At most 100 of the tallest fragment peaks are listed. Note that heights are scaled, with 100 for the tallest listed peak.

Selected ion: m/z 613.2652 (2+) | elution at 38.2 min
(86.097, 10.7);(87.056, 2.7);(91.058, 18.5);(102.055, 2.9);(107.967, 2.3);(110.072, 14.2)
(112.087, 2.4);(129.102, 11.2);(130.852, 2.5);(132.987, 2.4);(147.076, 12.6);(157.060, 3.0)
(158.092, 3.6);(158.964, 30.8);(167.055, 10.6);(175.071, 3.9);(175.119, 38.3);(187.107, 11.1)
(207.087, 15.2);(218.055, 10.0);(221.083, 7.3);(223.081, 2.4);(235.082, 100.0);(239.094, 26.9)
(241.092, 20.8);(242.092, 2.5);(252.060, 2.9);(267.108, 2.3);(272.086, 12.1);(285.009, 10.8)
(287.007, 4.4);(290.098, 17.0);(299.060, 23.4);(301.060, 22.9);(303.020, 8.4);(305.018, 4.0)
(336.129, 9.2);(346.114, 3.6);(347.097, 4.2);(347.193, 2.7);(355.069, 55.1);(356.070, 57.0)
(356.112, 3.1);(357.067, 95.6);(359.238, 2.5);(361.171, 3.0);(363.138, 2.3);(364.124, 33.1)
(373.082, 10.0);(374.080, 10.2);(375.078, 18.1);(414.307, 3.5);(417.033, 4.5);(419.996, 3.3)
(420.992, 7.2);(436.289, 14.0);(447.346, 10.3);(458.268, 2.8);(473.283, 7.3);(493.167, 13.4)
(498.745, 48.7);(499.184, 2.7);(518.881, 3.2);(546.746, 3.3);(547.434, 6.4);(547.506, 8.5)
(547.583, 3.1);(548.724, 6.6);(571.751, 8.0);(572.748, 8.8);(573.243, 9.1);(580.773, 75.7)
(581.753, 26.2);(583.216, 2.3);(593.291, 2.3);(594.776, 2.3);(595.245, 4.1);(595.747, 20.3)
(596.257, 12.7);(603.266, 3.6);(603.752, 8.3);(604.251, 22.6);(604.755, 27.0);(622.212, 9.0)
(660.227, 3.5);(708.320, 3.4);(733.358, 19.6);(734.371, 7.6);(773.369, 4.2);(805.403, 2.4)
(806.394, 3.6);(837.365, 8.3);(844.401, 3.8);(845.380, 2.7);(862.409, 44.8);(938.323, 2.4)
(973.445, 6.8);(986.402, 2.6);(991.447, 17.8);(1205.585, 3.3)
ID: N(-17.03)HEEEMNALR
Confidence in the match: more likely than not
Neutral mass: 1224.516 Da
Peak assignments: b2 235.082 | y7 862.409 | y1 175.119 | b3 364.124 | precursor-NH3(2+) 604.755 | precursor-H2O(2+) 604.251 | y6 733.358 | y8 991.447 | a2 207.087 | immonium H 110.072 | b4 493.167 | immonium L/I 86.097 | b2-NH3 218.055 | a3 336.129 | b5 622.212 | y4 473.283 | y8-H2O 973.445 | b3-NH3 347.097 | y7-H2O 844.401 | b3-H2O 346.114 | y1-NH3 158.092 | immonium E 102.055 | y7-NH3 845.380 | immonium N 87.056 | y3 359.238 | b8 938.323 | immonium R-NH3 112.087

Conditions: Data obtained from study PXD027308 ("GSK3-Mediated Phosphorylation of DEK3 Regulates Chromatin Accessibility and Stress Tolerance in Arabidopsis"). The sample derives from Arabidopsis thaliana. Experimental condition: material: seedling nuclei; time: 10 days old; genotype: DEK3-GFP wild type; treatment: GFP immunoprecipitation; extract: anti-GFP pull-down of cross-linked nuclear extract. Proteins were cut into peptides with trypsin. Instrument used: Q Exactive. Fragmentation used: HCD.